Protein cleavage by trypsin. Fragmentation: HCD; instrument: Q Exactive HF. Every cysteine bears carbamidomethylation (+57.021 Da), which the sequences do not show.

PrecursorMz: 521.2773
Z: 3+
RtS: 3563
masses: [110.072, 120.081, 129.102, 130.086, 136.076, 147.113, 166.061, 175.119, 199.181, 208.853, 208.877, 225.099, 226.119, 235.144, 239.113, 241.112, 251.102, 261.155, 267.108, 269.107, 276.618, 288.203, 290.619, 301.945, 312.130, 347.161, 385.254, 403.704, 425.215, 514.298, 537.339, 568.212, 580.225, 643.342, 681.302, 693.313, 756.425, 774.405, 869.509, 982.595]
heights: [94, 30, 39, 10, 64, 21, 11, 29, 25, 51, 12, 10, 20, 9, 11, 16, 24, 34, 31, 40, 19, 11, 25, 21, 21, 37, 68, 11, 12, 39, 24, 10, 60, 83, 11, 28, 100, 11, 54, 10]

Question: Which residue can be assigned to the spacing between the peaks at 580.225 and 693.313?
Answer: The interval measures 113.088 and matches leucine or isoleucine (L/I), residue mass 113.084.

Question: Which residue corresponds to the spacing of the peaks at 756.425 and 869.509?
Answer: Measured gap 113.084 versus residue mass 113.084: a match to leucine or isoleucine (L/I).

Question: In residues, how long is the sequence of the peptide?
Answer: It contains 13 residues.

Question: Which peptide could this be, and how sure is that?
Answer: MHSSHLLLEEPIR
Conf.: 99%

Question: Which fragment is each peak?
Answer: 175.119 is y1, 288.203 is y2, 385.254 is y3, 514.298 is y4, 643.342 is y5, 756.425 is y6, 869.509 is y7, 982.595 is y8, 269.107 is b2, 580.225 is b5, 290.619 is b5^2+, 693.313 is b6, 347.161 is b6^2+, 403.704 is b7^2+, 241.112 is a2, 225.099 is internal HS, 312.130 is internal HSS, 425.215 is internal SSHL, 110.072 is H immonium

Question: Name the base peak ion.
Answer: m/z 756.425 is labelled y6, which refers to the last 6 residues (LEEPIR), charge 1+.